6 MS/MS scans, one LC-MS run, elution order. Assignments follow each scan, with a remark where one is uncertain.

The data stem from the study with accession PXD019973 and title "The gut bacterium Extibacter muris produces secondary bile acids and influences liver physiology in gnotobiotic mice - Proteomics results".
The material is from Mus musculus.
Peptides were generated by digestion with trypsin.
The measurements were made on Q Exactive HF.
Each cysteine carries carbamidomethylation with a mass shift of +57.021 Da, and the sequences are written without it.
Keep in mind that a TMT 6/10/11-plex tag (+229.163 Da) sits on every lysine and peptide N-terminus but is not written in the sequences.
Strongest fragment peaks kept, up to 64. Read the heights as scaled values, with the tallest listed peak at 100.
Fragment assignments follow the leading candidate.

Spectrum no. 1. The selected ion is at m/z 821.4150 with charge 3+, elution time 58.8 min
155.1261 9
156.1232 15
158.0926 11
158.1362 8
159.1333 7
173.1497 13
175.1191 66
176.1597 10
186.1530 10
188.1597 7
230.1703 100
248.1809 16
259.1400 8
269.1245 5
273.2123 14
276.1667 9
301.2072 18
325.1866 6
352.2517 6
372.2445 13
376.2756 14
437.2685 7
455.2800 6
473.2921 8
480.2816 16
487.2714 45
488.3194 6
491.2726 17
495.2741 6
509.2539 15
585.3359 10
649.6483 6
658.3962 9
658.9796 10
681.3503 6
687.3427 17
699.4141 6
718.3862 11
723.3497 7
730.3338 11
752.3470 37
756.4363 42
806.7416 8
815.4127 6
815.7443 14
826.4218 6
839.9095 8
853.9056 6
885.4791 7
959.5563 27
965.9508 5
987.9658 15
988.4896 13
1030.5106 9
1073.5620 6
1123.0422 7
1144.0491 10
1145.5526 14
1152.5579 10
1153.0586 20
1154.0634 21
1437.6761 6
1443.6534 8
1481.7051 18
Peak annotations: 230.1703 is tag ion, 175.1191 is y1, 487.2714 is b3, 756.4363 is y7, 1481.7051 is y13, 301.2072 is b1, 491.2726 is b5^2+, 987.9658 is b14^2+, 273.2123 is a1, 815.7443 is precursor-NH3^3+, 988.4896 is y15^2+, 372.2445 is b2, 158.0926 is y1-NH3, 585.3359 is y5-NH3, 276.1667 is y2, 259.1400 is y2-NH3, 885.4791 is y8, 815.4127 is precursor-H2O^3+, 699.4141 is y6, 325.1866 is int PNL, 853.9056 is b11^2+, 1073.5620 is y10, 488.3194 is y4, 269.1245 is int GPN
Proposed peptide: AADKDTCFSTEGPNLVTR plus a sodium ion in place of a proton (+21.982 Da), site not determined (prob. 90%)
Species: Mus musculus

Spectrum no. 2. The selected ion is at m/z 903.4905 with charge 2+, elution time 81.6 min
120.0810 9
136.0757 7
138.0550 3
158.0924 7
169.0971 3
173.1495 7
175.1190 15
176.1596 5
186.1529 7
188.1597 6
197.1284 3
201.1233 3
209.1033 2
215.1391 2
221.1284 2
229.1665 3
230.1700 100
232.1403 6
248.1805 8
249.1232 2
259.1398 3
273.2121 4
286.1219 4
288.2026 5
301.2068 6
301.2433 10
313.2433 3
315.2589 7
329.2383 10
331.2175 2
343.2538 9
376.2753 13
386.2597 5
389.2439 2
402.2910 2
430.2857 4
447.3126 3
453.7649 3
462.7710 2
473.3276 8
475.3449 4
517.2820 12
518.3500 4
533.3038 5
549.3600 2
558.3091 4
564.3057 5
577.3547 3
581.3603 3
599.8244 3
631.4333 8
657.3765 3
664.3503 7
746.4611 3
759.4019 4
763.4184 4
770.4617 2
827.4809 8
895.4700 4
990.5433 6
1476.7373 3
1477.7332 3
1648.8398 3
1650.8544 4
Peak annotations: 230.1700 is tag ion, 175.1190 is y1, 329.2383 is b1, 301.2433 is a1, 120.0810 is Imm-F, 158.0924 is y1-NH3, 990.5433 is b8-H2O, 895.4700 is b7, 430.2857 is b2, 259.1398 is y2-NH3, 577.3547 is b3, 1477.7332 is y14 isotope, 1476.7373 is y14, 549.3600 is a3, 402.2910 is a2
Proposed peptide: VTFSSSGITFSSVTR with an M+1 precursor (prob. 65%); or something unlisted (prob. 35%)

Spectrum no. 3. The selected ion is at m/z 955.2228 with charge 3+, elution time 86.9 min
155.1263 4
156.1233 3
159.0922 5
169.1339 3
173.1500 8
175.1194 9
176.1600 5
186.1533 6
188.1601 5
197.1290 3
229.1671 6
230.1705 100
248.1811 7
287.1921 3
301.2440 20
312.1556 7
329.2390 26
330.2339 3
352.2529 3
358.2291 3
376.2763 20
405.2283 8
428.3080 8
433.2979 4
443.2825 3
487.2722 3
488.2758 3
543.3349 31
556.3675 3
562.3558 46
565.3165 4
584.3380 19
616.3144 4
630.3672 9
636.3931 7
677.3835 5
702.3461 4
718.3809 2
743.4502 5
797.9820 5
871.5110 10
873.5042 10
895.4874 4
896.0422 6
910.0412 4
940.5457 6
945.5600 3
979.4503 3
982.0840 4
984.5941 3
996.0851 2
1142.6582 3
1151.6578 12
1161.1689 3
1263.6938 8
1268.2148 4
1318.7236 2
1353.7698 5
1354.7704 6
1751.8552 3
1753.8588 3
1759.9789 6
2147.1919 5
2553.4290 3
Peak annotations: -
Proposed peptide: no reliable match

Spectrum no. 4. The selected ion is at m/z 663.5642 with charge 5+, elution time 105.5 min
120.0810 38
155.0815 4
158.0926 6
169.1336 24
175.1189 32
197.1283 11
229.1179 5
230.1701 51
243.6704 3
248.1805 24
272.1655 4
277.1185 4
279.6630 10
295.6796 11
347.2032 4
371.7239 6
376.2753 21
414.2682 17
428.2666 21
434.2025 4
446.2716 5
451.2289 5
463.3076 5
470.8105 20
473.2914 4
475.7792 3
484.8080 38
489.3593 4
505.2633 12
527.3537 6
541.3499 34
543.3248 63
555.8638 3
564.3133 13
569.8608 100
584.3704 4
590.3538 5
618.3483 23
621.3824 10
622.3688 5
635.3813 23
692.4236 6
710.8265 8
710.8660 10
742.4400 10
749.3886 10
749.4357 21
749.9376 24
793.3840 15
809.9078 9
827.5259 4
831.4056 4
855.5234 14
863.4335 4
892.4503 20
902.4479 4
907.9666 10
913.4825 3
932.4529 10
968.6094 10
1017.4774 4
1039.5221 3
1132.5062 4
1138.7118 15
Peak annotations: 569.8608 is b9^2+, 543.3248 is y5, 230.1701 is tag ion, 484.8080 is b7^2+, 541.3499 is b8^2+, 175.1189 is y1, 749.9376 is b12^2+ isotope, 169.1336 is int PV-CO, 635.3813 is b10^2+, 428.2666 is b6^2+, 749.4357 is b12^2+, 1138.7118 is b9, 855.5234 is b6, 197.1283 is int PV, 907.9666 is y14^2+, 742.4400 is b5, 968.6094 is b7, 279.6630 is b3^2+, 809.9078 is y12^2+, 158.0926 is y1-NH3, 371.7239 is b5^2+, 446.2716 is y4, 229.1179 is int DL, 902.4479 is y8, 827.5259 is a6, 473.2914 is int KD, 1017.4774 is y9, 1132.5062 is y10, 272.1655 is y5^2+, 347.2032 is y3, 913.4825 is int PVEKDD
Proposed peptide: GRDLAILLGMLDPVEKDDNNMPVTAR with an M+2 precursor (prob. 99%)
Matched intensity: 63%
Species: Mus musculus

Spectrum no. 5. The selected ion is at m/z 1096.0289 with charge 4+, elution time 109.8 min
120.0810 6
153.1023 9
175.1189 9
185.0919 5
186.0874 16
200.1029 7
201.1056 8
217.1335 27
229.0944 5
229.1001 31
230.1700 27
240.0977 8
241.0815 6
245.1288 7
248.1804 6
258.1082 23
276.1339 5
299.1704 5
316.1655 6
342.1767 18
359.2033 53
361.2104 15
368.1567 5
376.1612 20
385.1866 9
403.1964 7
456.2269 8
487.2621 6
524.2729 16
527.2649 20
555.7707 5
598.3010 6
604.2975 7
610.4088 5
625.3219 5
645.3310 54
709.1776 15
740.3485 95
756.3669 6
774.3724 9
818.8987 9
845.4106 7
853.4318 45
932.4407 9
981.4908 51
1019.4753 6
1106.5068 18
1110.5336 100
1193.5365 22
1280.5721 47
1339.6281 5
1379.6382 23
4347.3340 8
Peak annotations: 1110.5336 is b7, 740.3485 is b4, 645.3310 is y6, 359.2033 is y3, 981.4908 is b6, 1280.5721 is y13, 853.4318 is b5, 229.1001 is int PM, 230.1700 is tag ion, 1379.6382 is y14, 258.1082 is int QE, 1193.5365 is y12, 376.1612 is int FGGN, 527.2649 is int PMLNA, 1106.5068 is y11, 342.1767 is y3-NH3, 524.2729 is b2, 186.0874 is int NA, 361.2104 is b1, 175.1189 is y1, 774.3724 is y7, 932.4407 is y9, 240.0977 is int QE-H2O, 201.1056 is int PM-CO, 456.2269 is int PMLN, 845.4106 is y8, 200.1029 is int AQ, 1019.4753 is y10, 756.3669 is y7-H2O, 120.0810 is Imm-F, 598.3010 is int PMLNAA, 487.2621 is y4, 229.0944 is int GGN, 625.3219 is b3, 299.1704 is int LNA, 185.0919 is int PS, 276.1339 is int QF
Proposed peptide: MYTDIQEPMLNAAQEQFGGNP[+15.9949]FASLVSSSSSAEGTQPSR with an M+3 precursor (prob. 50%); or MYTDIQEPM[+15.9949]LNAAQEQFGGNPFASLVSSSSSAEGTQPSR with an M+3 precursor (prob. 30%); or something unlisted (prob. 20%)
These differ only in where the modification sits.

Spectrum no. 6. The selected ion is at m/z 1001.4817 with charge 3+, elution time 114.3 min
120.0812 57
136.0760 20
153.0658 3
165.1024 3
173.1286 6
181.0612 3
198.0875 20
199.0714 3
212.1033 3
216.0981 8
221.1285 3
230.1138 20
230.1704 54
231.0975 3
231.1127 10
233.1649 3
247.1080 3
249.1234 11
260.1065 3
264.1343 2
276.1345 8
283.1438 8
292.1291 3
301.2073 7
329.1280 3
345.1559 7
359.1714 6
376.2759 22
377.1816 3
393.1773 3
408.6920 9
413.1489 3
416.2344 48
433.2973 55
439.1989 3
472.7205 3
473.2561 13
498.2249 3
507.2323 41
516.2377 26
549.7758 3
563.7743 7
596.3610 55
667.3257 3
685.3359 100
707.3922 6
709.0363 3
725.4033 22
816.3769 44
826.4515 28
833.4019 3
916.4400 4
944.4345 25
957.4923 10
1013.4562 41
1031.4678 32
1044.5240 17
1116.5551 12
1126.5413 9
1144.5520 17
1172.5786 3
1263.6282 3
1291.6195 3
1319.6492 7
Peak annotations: 685.3359 is b5, 120.0812 is Imm-F, 433.2973 is y2, 596.3610 is y3, 230.1704 is tag ion, 416.2344 is b2, 816.3769 is b6, 1013.4562 is b8-H2O, 1031.4678 is b8, 826.4515 is y5, 944.4345 is b7, 376.2759 is y1, 725.4033 is y4, 230.1138 is int TQ, 136.0760 is Imm-Y, 198.0875 is int QS-H2O, 1144.5520 is b9, 1044.5240 is y7, 473.2561 is b3, 1116.5551 is a9, 249.1234 is int FT, 231.1127 is int FT-H2O, 957.4923 is y6, 1126.5413 is b9-H2O, 276.1345 is int FQ, 216.0981 is int QS, 1319.6492 is y9, 301.2073 is b1, 707.3922 is y4-H2O, 359.1714 is int FTQ-H2O, 916.4400 is a7, 292.1291 is int QY, 1291.6195 is b10, 260.1065 is int MQ, 231.0975 is int TE, 439.1989 is int QYF, 1263.6282 is a10, 212.1033 is int TQ-H2O, 393.1773 is int TQY, 667.3257 is b5-H2O, 221.1285 is int FT-CO, 1172.5786 is y8, 377.1816 is int FTQ, 264.1343 is int QY-CO
Proposed peptide: ADGPDMQSLFTQYFQSMTEYGK (prob. 99%)
Matched intensity: 85%
Species: Mus musculus